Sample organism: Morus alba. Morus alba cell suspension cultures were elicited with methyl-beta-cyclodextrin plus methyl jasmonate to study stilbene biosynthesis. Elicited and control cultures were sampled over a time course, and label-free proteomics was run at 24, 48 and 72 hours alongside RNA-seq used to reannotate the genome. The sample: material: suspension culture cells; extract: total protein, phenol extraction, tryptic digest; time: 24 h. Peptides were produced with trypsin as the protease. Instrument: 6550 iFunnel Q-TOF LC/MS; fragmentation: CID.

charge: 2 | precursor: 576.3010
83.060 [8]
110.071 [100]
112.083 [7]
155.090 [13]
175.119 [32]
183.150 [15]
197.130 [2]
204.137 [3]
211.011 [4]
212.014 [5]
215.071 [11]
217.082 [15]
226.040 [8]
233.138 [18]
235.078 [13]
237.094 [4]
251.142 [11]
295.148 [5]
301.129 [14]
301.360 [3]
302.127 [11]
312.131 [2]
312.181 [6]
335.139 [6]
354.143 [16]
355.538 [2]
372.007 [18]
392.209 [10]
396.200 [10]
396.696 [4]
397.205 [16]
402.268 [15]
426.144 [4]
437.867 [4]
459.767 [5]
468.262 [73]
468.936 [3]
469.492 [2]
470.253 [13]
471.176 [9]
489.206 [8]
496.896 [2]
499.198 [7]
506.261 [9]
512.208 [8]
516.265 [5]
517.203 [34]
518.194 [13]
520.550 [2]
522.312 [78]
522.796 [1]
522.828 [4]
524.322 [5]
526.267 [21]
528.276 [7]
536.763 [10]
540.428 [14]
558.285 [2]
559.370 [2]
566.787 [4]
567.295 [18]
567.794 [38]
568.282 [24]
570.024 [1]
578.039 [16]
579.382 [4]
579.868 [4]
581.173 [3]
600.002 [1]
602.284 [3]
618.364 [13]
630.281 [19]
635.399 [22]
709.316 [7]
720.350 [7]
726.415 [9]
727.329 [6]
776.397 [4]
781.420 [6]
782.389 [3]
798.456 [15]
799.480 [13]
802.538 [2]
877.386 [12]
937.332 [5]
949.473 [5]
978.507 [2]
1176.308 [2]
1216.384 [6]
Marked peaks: y1 175.12 | y2 312.18 | y4 522.31 | y5 635.40 | y6 798.46 | y7^2 468.26 | b2 217.08 | b3 354.14 | b4 517.20 | b5 630.28 | b6 727.33 | y2-NH3 295.15 | y5-NH3 618.36 | y6-NH3 781.42 | b4-H2O 499.20 | b6-H2O 709.32 | a4 489.21 | prec-H2O^2 567.30 | prec-NH3^2 567.79 | int HY 301.13 | immonium H 110.07
Putative peptide: TDHYLPIHR
Conf.: 0.99
Modifications: none
Precursor error: -0.8 ppm
Explained intensity: 52%
Cleavages seen: 7 of 8
From protein: ATP synthase subunit beta (L484_025862, W9R2H6)
Location: 184-192
Observed mass: 1150.587 Da